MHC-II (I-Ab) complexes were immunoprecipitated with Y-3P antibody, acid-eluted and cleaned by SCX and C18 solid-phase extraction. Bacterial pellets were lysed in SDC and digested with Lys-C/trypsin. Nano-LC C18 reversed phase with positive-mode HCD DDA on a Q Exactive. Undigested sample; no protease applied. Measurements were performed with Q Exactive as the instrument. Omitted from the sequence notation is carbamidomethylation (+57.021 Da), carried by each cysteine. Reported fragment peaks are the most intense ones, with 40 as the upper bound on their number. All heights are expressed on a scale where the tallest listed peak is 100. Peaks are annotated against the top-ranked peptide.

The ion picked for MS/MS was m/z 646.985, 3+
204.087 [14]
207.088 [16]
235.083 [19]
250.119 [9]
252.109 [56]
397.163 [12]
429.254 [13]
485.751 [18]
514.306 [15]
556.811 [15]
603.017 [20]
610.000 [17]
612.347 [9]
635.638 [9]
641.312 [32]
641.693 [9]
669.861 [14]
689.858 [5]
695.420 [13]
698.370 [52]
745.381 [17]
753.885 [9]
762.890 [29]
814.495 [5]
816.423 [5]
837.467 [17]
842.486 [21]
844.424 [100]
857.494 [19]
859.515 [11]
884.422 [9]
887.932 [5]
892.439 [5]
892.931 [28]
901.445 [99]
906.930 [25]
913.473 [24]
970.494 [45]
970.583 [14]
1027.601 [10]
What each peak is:
| m/z | ion |
|---|---|
| 235.08 | b2-17 |
| 252.11 | b2 |
| 397.16 | b3-18 |
| 556.81 | y9^2 |
| 641.31 | precursor-17^3 |
| 669.86 | y11^2 |
| 689.86 | y12-17^2 |
| 698.37 | y12^2 |
| 753.89 | y13-18^2 |
| 762.89 | y13^2 |
| 844.42 | y14^2 |
| 887.93 | b15-17^2 |
| 892.44 | y15-18^2 |
| 892.93 | y15-17^2 |
| 901.45 | y15^2 |
Peptide matches:
#1 HNYEGPETHTSLRRLE | probable
Modifications: none; Molecular formula: C82H127N27O28; Calculated monoisotopic mass: 1937.9344 Da; Matched intensity: 56%; Bonds covered: 6 of 15; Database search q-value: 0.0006